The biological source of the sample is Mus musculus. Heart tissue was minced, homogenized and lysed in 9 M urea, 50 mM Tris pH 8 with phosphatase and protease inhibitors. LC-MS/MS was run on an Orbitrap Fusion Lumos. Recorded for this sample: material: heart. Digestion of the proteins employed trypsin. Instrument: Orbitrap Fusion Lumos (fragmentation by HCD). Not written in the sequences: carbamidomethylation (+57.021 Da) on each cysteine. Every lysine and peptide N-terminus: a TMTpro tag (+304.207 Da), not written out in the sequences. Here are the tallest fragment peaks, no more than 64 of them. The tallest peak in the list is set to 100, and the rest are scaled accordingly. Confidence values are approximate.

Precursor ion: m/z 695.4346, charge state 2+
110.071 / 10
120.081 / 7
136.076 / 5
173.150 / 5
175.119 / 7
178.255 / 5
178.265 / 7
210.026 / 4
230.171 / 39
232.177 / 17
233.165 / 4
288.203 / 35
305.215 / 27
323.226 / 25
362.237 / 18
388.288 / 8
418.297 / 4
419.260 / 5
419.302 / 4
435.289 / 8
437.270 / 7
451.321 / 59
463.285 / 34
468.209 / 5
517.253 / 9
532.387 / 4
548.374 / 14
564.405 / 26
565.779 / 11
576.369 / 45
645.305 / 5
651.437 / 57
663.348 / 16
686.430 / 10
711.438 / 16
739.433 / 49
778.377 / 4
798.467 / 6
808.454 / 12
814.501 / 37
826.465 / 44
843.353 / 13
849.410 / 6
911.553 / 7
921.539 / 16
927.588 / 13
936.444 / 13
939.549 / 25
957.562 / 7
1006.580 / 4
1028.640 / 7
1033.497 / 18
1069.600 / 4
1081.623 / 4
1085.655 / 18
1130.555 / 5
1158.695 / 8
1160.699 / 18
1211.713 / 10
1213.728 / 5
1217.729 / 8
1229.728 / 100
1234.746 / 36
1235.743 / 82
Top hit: GTLYSLK (0.99)
Mods: only the fixed ones
Calculated monoisotopic mass: 1388.8524 Da
Precursor mass error: +1.6 ppm
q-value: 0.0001
Residues the ladder does not order: none
Peak labels:
110.071 / 10 = unassigned
120.081 / 7 = unassigned
136.076 / 5 = Y immonium
173.150 / 5 = unassigned
175.119 / 7 = unassigned
178.255 / 5 = unassigned
178.265 / 7 = unassigned
210.026 / 4 = unassigned
230.171 / 39 = unassigned
232.177 / 17 = unassigned
233.165 / 4 = unassigned
288.203 / 35 = unassigned
305.215 / 27 = whole tag
323.226 / 25 = unassigned
362.237 / 18 = b1
388.288 / 8 = unassigned
418.297 / 4 = unassigned
419.260 / 5 = unassigned
419.302 / 4 = unassigned
435.289 / 8 = a2
437.270 / 7 = unassigned
451.321 / 59 = y1
463.285 / 34 = b2
468.209 / 5 = unassigned
517.253 / 9 = unassigned
532.387 / 4 = unassigned
548.374 / 14 = a3
564.405 / 26 = y2
565.779 / 11 = unassigned
576.369 / 45 = b3
645.305 / 5 = unassigned
651.437 / 57 = y3
663.348 / 16 = unassigned
686.430 / 10 = prec-H2O^2
711.438 / 16 = a4
739.433 / 49 = b4
778.377 / 4 = unassigned
798.467 / 6 = a5
808.454 / 12 = b5-H2O
814.501 / 37 = y4
826.465 / 44 = b5
843.353 / 13 = unassigned
849.410 / 6 = unassigned
911.553 / 7 = a6
921.539 / 16 = b6-H2O
927.588 / 13 = y5
936.444 / 13 = unassigned
939.549 / 25 = b6
957.562 / 7 = unassigned
1006.580 / 4 = unassigned
1028.640 / 7 = y6
1033.497 / 18 = unassigned
1069.600 / 4 = unassigned
1081.623 / 4 = unassigned
1085.655 / 18 = unassigned
1130.555 / 5 = unassigned
1158.695 / 8 = unassigned
1160.699 / 18 = unassigned
1211.713 / 10 = unassigned
1213.728 / 5 = unassigned
1217.729 / 8 = unassigned
1229.728 / 100 = unassigned
1234.746 / 36 = unassigned
1235.743 / 82 = unassigned